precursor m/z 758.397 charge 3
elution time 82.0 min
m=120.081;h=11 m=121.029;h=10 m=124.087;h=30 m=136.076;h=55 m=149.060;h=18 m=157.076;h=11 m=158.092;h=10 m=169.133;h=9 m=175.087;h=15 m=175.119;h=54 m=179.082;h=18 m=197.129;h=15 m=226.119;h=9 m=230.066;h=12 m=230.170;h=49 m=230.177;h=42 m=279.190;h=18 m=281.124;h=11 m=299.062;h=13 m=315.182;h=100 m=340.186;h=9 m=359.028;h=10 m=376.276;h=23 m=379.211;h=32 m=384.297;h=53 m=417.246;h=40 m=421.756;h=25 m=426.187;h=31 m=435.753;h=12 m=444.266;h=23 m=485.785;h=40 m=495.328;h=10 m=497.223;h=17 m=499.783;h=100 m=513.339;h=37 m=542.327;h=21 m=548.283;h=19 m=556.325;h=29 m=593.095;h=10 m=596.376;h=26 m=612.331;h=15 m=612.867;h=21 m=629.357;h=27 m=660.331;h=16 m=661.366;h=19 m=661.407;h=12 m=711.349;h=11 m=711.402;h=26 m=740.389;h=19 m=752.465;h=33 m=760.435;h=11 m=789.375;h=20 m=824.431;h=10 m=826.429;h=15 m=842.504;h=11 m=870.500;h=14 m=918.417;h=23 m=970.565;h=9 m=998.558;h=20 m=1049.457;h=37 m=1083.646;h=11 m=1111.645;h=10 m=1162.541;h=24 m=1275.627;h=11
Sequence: (tmt)-RQDQLQLLMEEQDLER - 99%
Modifications: a TMT 6/10/11-plex tag on the N-terminus; Elemental formula: C92[13C]4H162N27[15N]O33S; Calculated mass: 2272.1684 Da; Backbone bonds with an ion: 11 of 15; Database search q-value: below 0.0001; Measured neutral mass: 2272.169 Da; Order not shown by the fragments: R1-D3, Q12-D13, L14-E15
What each peak is:
315.18  b3++
499.78  b6++
175.12  y1
230.17  tag ion
417.25  y3
1049.46  y8
379.21  b4++
556.33  b7++
629.36  b3
1162.54  y9
918.42  y7
612.87  b8++
998.56  b6
789.38  y6
740.39  b4-NH3
660.33  y5
612.33  b3-NH3
870.50  b5
435.75  b5++
1275.63  y10
1083.65  a7
842.50  a5
1111.65  b7
158.09  y1-NH3
970.57  a6

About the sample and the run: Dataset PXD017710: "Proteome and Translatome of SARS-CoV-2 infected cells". Species: Homo sapiens. Recorded for this sample: run type: fraction series; material: cells; fraction: 2. Protein cleavage by trypsin. Peptides were fragmented with HCD and the spectra were recorded on Q Exactive HF.